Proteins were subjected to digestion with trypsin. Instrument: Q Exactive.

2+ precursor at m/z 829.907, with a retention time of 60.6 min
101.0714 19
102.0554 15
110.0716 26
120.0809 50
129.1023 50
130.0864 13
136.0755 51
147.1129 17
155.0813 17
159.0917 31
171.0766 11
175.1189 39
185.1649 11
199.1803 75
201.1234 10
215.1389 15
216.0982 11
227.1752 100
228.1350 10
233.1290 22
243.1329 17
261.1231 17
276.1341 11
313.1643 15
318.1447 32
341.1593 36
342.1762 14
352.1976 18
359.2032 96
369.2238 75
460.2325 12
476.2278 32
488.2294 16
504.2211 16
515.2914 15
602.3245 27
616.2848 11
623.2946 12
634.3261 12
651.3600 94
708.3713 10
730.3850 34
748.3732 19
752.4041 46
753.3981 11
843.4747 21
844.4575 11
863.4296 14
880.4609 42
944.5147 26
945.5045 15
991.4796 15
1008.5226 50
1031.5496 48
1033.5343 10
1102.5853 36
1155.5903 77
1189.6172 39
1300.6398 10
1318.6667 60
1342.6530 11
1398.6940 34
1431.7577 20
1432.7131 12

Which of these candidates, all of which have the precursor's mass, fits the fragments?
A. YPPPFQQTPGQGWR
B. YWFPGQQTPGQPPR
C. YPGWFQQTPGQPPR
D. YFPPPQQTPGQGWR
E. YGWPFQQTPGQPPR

Answer: C
For the b and y ions, the match counts are 4 for A, 7 for B, 12 for C, 2 for D and 9 for E.

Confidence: very high, 99%
Peak labels: 101.0714 is immonium Q; 120.0809 is immonium F; 136.0755 is immonium Y; 155.0813 is internal PG; 159.0917 is immonium W; 175.1189 is y1+; 233.1290 is a2+; 261.1231 is b2+; 276.1341 is internal FQ; 318.1447 is b3+; 341.1593 is internal PGW; 352.1976 is y3-NH3+; 369.2238 is y3+; 476.2278 is a4+; 488.2294 is internal PGWF; 504.2211 is b4+; 616.2848 is internal PGWFQ; 634.3261 is y6-NH3+; 651.3600 is y6+; 748.3732 is y13++; 752.4041 is y7+; 863.4296 is y8-NH3+; 880.4609 is y8+; 1008.5226 is y9+; 1155.5903 is y10+; 1398.6940 is y12+